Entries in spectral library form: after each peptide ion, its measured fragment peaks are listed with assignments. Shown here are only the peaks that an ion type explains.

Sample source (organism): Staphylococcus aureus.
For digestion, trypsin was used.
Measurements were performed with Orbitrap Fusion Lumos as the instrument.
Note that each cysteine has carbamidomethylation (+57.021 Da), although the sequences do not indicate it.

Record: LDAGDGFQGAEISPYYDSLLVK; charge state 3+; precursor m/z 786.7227
120.0806 37 Imm-F
129.0655 24 internal AG
130.0863 22 y1-NH3
136.0752 61 Imm-Y
147.1121 39 y1
201.1226 66 a2
229.1176 73 b2
233.1280 90 internal PY-CO
246.1805 36 y2
258.1078 28 internal GAE
261.1229 56 internal PY
359.2655 22 y3
424.1873 28 internal PYY
429.2315 29 internal DSLL
448.1823 30 internal DGFQ
472.2043 29 b5
472.3487 38 y4
511.2168 25 b6-H2O
539.2144 144 internal PYYD
559.3826 77 y5
674.4101 118 y6
676.2966 50 b7
739.3318 62 internal PYYDSL
804.3533 81 b8
837.4679 319 y7
861.3735 69 b9
914.3961 51 b10-H2O
932.4048 68 b10
1000.5338 315 y8
1043.4359 104 b11-H2O
1061.4535 198 b11
1097.5879 999 y9
1166.5966 24 y10-H2O
1184.6188 339 y10
1297.6981 70 y11
Conf.: very strong, 99%

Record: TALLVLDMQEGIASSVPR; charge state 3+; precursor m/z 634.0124
143.1181 61 internal GI-CO
145.0978 84 a2
171.1130 26 internal GI
173.0927 168 b2
175.1189 38 y1
185.1660 42 internal LV-CO
199.1816 58 internal LL-CO
213.1611 53 internal LV
221.1290 44 y4-NH3++
227.1765 57 internal LL
229.1187 33 internal LD
258.1097 44 internal QE
260.1073 28 internal MQ
268.1670 32 b3-H2O
272.1724 168 y2
286.1774 302 b3
315.1305 39 internal QEG
326.2443 32 internal LLV
328.1876 36 internal VLD
371.2422 36 y3
399.2629 163 b4
458.2750 201 y4
480.3210 43 b5-H2O
498.3318 141 b5
545.3079 575 y5
598.3328 41 y6-H2O
611.4099 36 b6
616.3452 999 y6
726.4429 85 b7
729.4288 104 y7
786.4525 475 y8
857.4882 46 b8
897.4818 58 y9-H2O
915.4960 321 y9
1026.5264 61 y10-NH3
1043.5574 138 y10
1171.6083 53 b11
1402.6978 54 y13
Conf.: very strong, 99%

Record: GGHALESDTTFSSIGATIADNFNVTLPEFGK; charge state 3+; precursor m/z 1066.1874
120.0807 71 Imm-F
204.1342 62 y2
227.1026 67 internal PE
252.1091 43 b3
323.1465 64 b4
351.2032 204 y3
374.1715 60 internal PEF
431.1934 22 internal PEFG
436.2308 73 b5
462.2347 26 y4-H2O
480.2464 36 y4
559.2843 52 y5-H2O
565.2744 94 b6
577.2993 999 y5
652.3091 28 b7
690.3829 129 y6
767.3340 75 b8
791.4303 186 y7
840.3905 35 a9
868.3815 84 b9
890.4987 70 y8
941.4303 21 a10
951.4187 171 b10-H2O
969.4288 142 b10
1004.5389 93 y9
1088.5045 31 b22-NH3++
1098.4871 135 b11-H2O
1116.4988 126 b11
1151.6058 58 y10
1185.5209 94 b12-H2O
1203.5292 114 b12
1265.6516 62 y11
1272.5514 219 b13-H2O
1290.5640 92 b13
1363.6508 23 y12-NH3
1380.6796 124 y12
1385.6342 150 b14-H2O
1403.6448 85 b14
1434.6963 30 y13-NH3
1442.6605 43 b15-H2O
1451.7151 217 y13
1460.6664 85 b15
1513.6921 38 b16-H2O
1531.7045 81 b16
1564.7992 53 y14
1614.7362 88 b17-H2O
1632.7482 37 b17
1665.8442 45 y15
1727.8169 29 b18-H2O
1793.8994 41 y17
Conf.: very strong, 99%